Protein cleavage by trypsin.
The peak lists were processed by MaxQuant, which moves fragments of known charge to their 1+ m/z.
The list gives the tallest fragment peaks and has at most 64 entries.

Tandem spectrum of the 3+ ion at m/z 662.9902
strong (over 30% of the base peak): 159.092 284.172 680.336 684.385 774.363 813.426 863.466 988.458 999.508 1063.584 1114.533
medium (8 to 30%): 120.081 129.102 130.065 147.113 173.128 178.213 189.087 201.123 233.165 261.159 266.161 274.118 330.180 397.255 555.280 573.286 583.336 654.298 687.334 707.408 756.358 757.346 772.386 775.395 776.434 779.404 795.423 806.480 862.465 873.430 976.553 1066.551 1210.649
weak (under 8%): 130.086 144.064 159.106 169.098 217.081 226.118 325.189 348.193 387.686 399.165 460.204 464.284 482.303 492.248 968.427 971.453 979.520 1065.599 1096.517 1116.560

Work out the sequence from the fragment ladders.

A neutral mass of 1985.949 Da follows from the precursor at m/z 662.9902 with charge 3+.

y ladder, read from the C-terminal end, beginning with water plus a proton (19.018):
y1 147.113: +128.095 = K
y2 284.172: +137.059 = H
y3 397.255: +113.083 = L/I
y4 583.336: +186.081 = W
y5 684.385: +101.049 = T
y6 813.426: +129.041 = E
y7 999.508: +186.082 = W
y8 1114.533: +115.025 = D
The gap from the last y ion to the whole peptide (MH+) is 872.42, which corresponds to an unassigned stretch

Stepping through the b ions from the N-terminus, beginning from a proton (1.007):
b2 217.081: +216.074 = a gap, perhaps D + T, or E + S
b4 460.204: +243.123 = a gap, perhaps D + K, or R + S
b5 573.286: +113.082 = L/I
b6 687.334: +114.048 = N
b7 774.363: +87.029 = S
b8 873.430: +99.067 = V
b9 988.458: +115.028 = D

Putting the steps together: [216.074][243.123]LNSVDWETWLHK. This is not a full sequence. Mass does not tell L from I, so L stands for either.

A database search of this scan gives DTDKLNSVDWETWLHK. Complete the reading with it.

DT weighs 216.075, for the gap of 216.074.
DK weighs 243.122, for the gap of 243.123.
Whole peptide: calculated 1985.948 Da, measured 1985.949.

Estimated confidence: 99%
Ion assignments: y1 = 147.11 | y2 = 284.17 | y3 = 397.26 | y4 = 583.34 | y5 = 684.39 | y6 = 813.43 | y7 = 999.51 | y8 = 1114.53 | b2 = 217.08 | b4 = 460.20 | b5 = 573.29 | b6 = 687.33 | b7 = 774.36 | b7++ = 387.69 | b8 = 873.43 | b9 = 988.46 | y1-H2O = 129.10 | y1-NH3 = 130.09 | y2-H2O = 266.16 | y6-H2O = 795.42 | y8-H2O = 1096.52 | b5-H2O = 555.28 | b7-H2O = 756.36 | b7-NH3 = 757.35 | a2 = 189.09 | Imm-W = 159.09